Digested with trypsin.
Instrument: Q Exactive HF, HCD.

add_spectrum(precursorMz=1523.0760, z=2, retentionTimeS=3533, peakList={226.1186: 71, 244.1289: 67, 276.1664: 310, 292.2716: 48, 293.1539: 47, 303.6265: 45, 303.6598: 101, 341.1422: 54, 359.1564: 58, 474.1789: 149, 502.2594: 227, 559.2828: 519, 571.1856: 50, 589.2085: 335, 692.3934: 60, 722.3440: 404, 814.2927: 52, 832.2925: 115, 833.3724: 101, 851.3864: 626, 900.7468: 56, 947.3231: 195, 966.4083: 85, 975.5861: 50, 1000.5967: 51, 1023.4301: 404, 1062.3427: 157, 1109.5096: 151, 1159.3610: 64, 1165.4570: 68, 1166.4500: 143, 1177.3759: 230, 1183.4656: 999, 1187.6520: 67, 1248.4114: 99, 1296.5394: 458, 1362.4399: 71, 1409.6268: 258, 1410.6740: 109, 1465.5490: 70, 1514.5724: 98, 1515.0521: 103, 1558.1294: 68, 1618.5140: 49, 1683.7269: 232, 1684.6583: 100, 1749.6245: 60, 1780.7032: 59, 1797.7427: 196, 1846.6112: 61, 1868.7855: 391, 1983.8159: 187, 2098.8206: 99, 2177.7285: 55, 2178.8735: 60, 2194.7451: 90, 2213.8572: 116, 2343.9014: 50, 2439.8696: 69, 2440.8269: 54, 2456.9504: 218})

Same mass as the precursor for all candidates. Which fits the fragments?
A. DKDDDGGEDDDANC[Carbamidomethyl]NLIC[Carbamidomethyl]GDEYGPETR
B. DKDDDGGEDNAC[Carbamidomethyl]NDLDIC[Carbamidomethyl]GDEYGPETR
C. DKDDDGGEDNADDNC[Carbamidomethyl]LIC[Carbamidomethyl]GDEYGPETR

Candidate A. b and y ion matches: 30 for A, 21 for B and 24 for C.

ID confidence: 99%
Peak assignments: 226.1186 = b(2)-H2O, 244.1289 = b(2), 276.1664 = y(2), 341.1422 = b(3)-H2O, 359.1564 = b(3), 474.1789 = b(4), 502.2594 = y(4), 559.2828 = y(5), 589.2085 = b(5), 722.3440 = y(6), 814.2927 = b(8)-H2O, 832.2925 = b(8), 833.3724 = y(7)-H2O, 851.3864 = y(7), 947.3231 = b(9), 966.4083 = y(8), 1023.4301 = y(9), 1062.3427 = b(10), 1159.3610 = b(11)-H2O, 1165.4570 = y(10)-H2O, 1166.4500 = y(10)-NH3, 1177.3759 = b(11), 1183.4656 = y(10), 1248.4114 = b(12), 1296.5394 = y(11), 1362.4399 = b(13), 1409.6268 = y(12), 1465.5490 = y(26)(2+), 1514.5724 = p-NH3(2+), 1618.5140 = b(15)-H2O, 1683.7269 = y(14), 1749.6245 = b(16), 1780.7032 = y(15)-NH3, 1797.7427 = y(15), 1868.7855 = y(16), 1983.8159 = y(17), 2098.8206 = y(18), 2177.7285 = b(20)-NH3, 2194.7451 = b(20), 2213.8572 = y(19), 2456.9504 = y(22)